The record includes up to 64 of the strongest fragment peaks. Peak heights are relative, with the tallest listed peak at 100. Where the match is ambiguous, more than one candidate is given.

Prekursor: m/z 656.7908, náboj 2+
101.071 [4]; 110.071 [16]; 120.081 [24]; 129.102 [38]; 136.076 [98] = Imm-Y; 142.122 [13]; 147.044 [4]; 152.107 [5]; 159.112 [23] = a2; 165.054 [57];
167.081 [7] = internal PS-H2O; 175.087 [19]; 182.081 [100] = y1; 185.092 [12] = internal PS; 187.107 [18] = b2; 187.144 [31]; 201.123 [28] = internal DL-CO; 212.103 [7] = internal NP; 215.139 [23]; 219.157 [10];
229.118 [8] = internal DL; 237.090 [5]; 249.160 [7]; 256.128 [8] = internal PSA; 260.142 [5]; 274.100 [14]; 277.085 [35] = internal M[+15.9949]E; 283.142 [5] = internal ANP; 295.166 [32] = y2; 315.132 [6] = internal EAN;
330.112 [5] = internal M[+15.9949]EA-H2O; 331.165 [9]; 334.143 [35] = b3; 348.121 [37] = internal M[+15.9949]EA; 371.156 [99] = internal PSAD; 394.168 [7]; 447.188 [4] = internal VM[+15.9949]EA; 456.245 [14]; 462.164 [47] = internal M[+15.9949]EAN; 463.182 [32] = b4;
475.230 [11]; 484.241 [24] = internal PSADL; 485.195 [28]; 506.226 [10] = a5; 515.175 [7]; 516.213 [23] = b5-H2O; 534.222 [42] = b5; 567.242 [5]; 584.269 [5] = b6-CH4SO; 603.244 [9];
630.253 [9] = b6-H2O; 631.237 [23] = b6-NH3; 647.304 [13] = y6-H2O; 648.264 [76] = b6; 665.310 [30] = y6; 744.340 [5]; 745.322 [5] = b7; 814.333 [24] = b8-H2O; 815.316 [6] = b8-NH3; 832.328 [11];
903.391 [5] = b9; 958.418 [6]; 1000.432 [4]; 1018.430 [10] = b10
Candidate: SVM[+15.9949]EANPSADLY
How sure: confident
Close rivals: none in contention
Molecular formula: C55H85N13O22S; Calculated monoisotopic mass: 1311.5653 Da; Explained intensity: 71%; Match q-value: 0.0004; Protein match: Phosphatidylinositol 4-kinase alpha (PI4KA, P42356); Protein positions: 354-365

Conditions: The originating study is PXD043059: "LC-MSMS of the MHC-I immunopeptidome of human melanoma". The sample derives from Homo sapiens. Sample conditions: extract: MHC class I immunoprecipitated peptides. Take into account that no protease digestion was applied to these peptides. Measurements were performed with orbitrap as the instrument.